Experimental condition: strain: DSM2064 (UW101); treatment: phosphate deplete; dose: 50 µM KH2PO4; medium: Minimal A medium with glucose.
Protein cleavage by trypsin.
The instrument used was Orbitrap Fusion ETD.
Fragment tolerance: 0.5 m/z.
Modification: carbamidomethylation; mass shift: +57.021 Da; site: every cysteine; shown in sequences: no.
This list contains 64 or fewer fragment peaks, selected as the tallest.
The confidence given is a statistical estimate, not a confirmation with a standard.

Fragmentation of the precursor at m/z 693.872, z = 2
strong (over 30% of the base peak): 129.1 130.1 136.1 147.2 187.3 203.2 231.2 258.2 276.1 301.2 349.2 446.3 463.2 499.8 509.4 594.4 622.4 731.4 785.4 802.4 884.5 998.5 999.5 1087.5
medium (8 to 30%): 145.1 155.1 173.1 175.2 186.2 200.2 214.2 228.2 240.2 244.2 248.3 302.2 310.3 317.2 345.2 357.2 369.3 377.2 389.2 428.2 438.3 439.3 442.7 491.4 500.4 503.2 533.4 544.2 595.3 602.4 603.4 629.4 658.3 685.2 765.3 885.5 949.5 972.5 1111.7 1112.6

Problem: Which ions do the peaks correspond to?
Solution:
  129.1 y1-H2O
  136.1 immonium Y
  147.2 y1
  186.2 b2
  276.1 y2
  301.2 b3
  389.2 y3
  438.3 b4
  499.8 b9++
  503.2 y4
  509.4 b5
  602.4 y5
  622.4 b6
  685.2 precursor-H2O++
  765.3 y6
  785.4 b7
  884.5 b8
  885.5 b8 isotope
  949.5 y8
  998.5 b9
  999.5 b9 isotope
  1111.7 b10
  1112.6 b10 isotope

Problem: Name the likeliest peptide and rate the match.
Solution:
1. KGDHAIYVNIEK 99%

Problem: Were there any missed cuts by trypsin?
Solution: Missed sites: 1, after K1.

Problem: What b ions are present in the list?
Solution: b2, b3, b4, b5, b6, b7, b8, b9 and b10.

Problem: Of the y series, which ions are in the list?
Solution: y1, y2, y3, y4, y5, y6 and y8.

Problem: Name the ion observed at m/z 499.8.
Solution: The ion b9++ accounts for m/z 499.8: the first 9 residues (KGDHAIYVN), charge 2+.